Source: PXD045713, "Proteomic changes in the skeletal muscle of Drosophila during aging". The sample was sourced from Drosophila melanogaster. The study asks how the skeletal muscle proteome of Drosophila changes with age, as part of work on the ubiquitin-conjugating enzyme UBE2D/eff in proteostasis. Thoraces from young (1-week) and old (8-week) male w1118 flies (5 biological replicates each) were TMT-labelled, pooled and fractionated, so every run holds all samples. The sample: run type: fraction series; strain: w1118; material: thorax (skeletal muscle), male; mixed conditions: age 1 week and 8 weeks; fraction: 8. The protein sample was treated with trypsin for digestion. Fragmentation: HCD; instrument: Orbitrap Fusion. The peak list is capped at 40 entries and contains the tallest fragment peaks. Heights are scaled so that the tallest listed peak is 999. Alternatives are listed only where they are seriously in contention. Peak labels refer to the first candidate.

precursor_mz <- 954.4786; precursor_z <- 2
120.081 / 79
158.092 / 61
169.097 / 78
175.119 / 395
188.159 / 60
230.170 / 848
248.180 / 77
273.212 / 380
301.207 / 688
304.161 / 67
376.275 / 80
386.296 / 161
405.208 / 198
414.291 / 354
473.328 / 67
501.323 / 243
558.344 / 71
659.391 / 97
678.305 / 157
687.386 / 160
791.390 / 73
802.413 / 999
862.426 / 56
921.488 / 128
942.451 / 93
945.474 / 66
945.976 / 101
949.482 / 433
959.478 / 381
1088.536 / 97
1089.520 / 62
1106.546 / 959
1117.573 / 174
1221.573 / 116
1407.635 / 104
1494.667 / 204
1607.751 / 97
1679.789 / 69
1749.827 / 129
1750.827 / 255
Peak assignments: 175.12 is y1; 304.16 is y2; 405.21 is y3; 678.31 is y6; 791.39 is y7; 862.43 is y8; 959.48 is y9; 1106.55 is y10; 1221.57 is y11; 1407.64 is y13; 1494.67 is y14; 1607.75 is y15; 301.21 is b1; 414.29 is b2; 501.32 is b3; 558.34 is b4; 687.39 is b5; 802.41 is b6; 949.48 is b7; 1117.57 is b9; 158.09 is y1-NH3; 942.45 is y9-NH3; 1088.54 is y10-H2O; 1089.52 is y10-NH3; 273.21 is a1; 386.30 is a2; 473.33 is a3; 659.39 is a5; 921.49 is a7; 945.47 is prec-H2O 2+; 169.10 is internal PA; 120.08 is immonium F; 230.17 is intact tag; 945.98 is prec-H2O 2+ isotope
Sequence: [TMT6plex]-ALSGEDFPALGSETER, probability 0.99
Elemental formula: C79[13C]4H131N20[15N]O30 | Calculated monoisotopic mass: 1906.9475 Da | Bond coverage: 13 of 15 | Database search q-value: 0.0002 | Protein: Eukaryotic translation initiation factor 2D (eIF2D, Q9NG60) | Protein positions: 195-210 | Neutral mass: 1906.943 Da